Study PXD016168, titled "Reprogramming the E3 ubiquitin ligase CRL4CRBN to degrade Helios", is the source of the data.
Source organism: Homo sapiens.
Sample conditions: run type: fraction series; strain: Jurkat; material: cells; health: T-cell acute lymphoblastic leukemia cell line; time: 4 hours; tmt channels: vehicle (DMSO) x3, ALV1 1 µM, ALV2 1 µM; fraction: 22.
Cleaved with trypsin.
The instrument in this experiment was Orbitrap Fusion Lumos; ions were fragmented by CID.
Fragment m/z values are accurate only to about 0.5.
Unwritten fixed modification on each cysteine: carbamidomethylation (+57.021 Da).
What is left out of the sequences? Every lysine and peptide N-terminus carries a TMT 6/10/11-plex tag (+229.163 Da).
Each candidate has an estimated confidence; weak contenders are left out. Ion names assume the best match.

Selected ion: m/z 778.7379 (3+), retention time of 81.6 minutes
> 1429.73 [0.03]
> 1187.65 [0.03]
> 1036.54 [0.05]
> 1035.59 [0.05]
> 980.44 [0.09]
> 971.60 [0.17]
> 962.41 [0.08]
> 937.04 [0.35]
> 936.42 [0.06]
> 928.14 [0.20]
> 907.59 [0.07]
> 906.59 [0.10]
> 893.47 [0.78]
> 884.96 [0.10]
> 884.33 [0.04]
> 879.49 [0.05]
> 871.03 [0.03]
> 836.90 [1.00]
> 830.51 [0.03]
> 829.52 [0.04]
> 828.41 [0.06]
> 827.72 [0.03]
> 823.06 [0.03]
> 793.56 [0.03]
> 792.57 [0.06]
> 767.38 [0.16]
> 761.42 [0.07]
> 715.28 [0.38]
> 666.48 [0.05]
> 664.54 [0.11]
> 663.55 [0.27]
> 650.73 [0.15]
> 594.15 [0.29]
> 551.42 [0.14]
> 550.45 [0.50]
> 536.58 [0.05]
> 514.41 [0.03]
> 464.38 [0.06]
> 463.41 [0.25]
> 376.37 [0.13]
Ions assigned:
376.37 → y(1)
463.41 → y(2)
550.45 → y(3)
663.55 → y(4)
792.57 → y(5)
906.59 → y(6)
1035.59 → y(7)
666.48 → b(4)
536.58 → b(7)²⁺
594.15 → b(8)²⁺
650.73 → b(9)²⁺
715.28 → b(10)²⁺
936.42 → b(14)²⁺
980.44 → b(15)²⁺
464.38 → y(2) isotope
551.42 → y(3) isotope
664.54 → y(4) isotope
793.56 → y(5) isotope
907.59 → y(6) isotope
Call: HAEVYNQDLENELSSK 99%
Elemental formula: C95[13C]8H162N24[15N]2O35 | Calculated mass: 2333.1905 Da | Precursor error: +0.6 ppm | Bonds covered: 10 of 15 | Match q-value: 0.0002 | From protein: Centromere-associated protein E (CENPE, Q02224) | Residues: 565-580 | Taxon: Homo sapiens